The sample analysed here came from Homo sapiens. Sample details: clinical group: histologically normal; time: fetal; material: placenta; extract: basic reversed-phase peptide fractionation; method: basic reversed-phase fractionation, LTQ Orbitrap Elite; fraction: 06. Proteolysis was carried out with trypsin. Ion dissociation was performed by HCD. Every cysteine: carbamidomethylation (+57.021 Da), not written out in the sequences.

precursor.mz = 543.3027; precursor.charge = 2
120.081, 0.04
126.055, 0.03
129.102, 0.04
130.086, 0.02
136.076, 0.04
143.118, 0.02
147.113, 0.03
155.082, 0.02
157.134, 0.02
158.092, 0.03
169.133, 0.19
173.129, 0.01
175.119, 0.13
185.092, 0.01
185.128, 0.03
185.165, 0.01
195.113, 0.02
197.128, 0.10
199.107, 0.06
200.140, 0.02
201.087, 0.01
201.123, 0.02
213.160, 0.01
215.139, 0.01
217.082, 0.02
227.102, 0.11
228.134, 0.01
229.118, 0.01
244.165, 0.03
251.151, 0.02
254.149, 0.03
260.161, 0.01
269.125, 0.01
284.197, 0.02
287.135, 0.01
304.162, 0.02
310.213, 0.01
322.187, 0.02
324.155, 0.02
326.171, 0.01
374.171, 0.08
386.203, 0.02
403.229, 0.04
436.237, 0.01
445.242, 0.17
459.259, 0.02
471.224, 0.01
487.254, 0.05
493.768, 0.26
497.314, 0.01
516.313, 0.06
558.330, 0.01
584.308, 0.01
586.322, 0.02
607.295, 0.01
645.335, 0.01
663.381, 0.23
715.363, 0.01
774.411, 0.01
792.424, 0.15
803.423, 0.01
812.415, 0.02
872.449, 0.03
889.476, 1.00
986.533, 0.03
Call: VPPEFLVQ(deam)R
Chance of being right: 99%
PTMs: deamidation on Q8 | Formula: C51H80N12O14 | Theoretical neutral mass: 1084.5917 Da | Precursor error: -0.8 ppm | Matched intensity: 83% | Bond coverage: 8 of 8 | Source protein: Mannosyl-oligosaccharide glucosidase (MOGS, Q13724)
Labelled peaks: y1 at 175.119, y2 at 304.162, y3 at 403.229, y4 at 516.313, y5 at 663.381, y6 at 792.424, y7 at 889.476, y7 2+ at 445.242, y8 at 986.533, y8 2+ at 493.768, b2 at 197.128, y1-NH3 at 158.092, y2-NH3 at 287.135, y3-NH3 at 386.203, y6-H2O at 774.411, y7-NH3 at 872.449, y7-H2O 2+ at 436.237, a2 at 169.133, int LV-CO at 185.165, int PP at 195.113, int PE-CO at 199.107, int VQ(deam)-CO at 201.123, int LV at 213.160, int PE at 227.102, int VQ(deam) at 229.118, int PPE at 324.155, int PEF at 374.171, int PPEF at 471.224, int PEFL at 487.254, int PPEFL at 584.308, int PEFLV at 586.322, int PEFLVQ(deam) at 715.363, immonium F at 120.081